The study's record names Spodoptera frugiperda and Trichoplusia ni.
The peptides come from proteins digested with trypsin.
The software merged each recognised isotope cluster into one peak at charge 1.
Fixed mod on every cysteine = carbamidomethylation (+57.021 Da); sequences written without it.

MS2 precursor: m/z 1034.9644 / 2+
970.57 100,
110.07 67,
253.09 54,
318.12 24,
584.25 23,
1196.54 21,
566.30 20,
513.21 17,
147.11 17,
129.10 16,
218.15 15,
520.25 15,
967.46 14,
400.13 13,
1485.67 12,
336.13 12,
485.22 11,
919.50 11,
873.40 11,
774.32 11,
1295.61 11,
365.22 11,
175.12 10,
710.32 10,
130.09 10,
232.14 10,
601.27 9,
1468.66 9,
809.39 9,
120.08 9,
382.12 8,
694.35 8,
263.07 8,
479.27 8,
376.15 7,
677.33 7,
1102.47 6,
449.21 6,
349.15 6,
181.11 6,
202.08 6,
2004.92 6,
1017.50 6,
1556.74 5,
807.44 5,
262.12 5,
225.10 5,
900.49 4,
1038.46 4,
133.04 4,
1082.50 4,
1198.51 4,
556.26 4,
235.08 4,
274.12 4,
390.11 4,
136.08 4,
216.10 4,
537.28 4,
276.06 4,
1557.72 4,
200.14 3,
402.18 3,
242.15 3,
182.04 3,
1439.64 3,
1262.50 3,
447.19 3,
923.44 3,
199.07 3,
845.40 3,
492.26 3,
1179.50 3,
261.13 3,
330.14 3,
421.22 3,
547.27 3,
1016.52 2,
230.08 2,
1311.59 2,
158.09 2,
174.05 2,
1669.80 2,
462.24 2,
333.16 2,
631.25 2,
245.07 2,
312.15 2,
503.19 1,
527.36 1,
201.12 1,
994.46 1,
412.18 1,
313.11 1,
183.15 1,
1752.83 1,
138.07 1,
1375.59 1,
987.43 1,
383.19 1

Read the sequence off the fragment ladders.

The neutral mass is 2067.914 Da for the 2+ precursor at m/z 1034.9644.

y ions: C-terminus first, starting mass water plus a proton (19.018):
y1 147.11: +128.09 = K
y2 218.15: +71.04 = A
y3 365.22: +147.07 = F
y4 479.27: +114.05 = N
y5 566.30: +87.03 = S
y6 694.35: +128.05 = Q
y7 807.44: +113.09 = L/I
y8 967.46: +160.02 = C(+57.02)
y9 1082.50: +115.04 = D
y10 1196.54: +114.04 = N
y11 1295.61: +99.07 = V
y12 1485.67: +190.06 = W(+3.99)
y14 1669.80: +184.13 = possibly A + L/I (order not shown)
Beyond the last y ion, up to the whole peptide (MH+): 399.12 = an unresolved gap

b ions: N-terminus first, starting mass one proton (1.007):
b2 253.09: +252.08 = possibly D + H (order not shown)
b3 400.13: +147.04 = M(+15.99)
b4 513.21: +113.08 = L/I
b5 584.25: +71.04 = A
b6 774.32: +190.07 = W(+3.99)
b7 873.40: +99.08 = V
b8 987.43: +114.03 = N
b9 1102.47: +115.04 = D
b10 1262.50: +160.03 = C(+57.02)
b11 1375.59: +113.09 = L/I

From these steps alone: <gap 252.08>M[+15.9949]LAW[+3.9949]VNDCLQSNFAK. Any L could be I.

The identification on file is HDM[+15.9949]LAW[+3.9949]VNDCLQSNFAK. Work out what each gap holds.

252.08: HD, 252.086 by calculation
Total: 2067.914 Da calculated, 2067.914 Da from the precursor.

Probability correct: 0.90
Ion assignments: 110.07: H immonium, 253.09: b2, 584.25: b5, 1196.54: y10, 566.30: y5, 513.21: b4, 147.11: y1, 129.10: y1-H2O, 218.15: y2, 520.25: b5-CH4SO, 967.46: y8, 400.13: b3, 1485.67: y12, 336.13: b3-CH4SO, 485.22: b8-H2O(2+), 873.40: b7, 774.32: b6, 1295.61: y11, 365.22: y3, 710.32: b6-CH4SO, 130.09: y1-NH3, 1468.66: y12-NH3, 809.39: b7-CH4SO, 120.08: F immonium, 382.12: b3-H2O, 694.35: y6, 263.07: int(DM[+15.9949]), 479.27: y4, 376.15: int(DM[+15.9949]L), 677.33: y6-NH3, 1102.47: b9, 449.21: b4-CH4SO, 349.15: int(SNF), 202.08: int(SN), 1556.74: y13, 807.44: y7, 262.12: int(AW[+3.9949]), 225.10: a2, 1038.46: b9-CH4SO, 133.04: C(cam) immonium, 1082.50: y9, 556.26: a5, 235.08: b2-H2O, 274.12: int(CL), 390.11: int(NDC), 216.10: int(QS), 276.06: int(DC), 200.14: y2-H2O, 402.18: int(CLQ), 242.15: int(LQ), 1439.64: b12-CH4SO, 1262.50: b10, 447.19: int(DM[+15.9949]LA), 923.44: b8-CH4SO, 845.40: a7, 1179.50: y10-NH3, 261.13: int(M[+15.9949]L), 330.14: int(QSN), 230.08: int(ND), 1669.80: y14, 462.24: y4-NH3, 333.16: int(NFA), 503.19: int(NDCL), 201.12: y2-NH3, 1752.83: y15-CH4SO, 1375.59: b11, 987.43: b8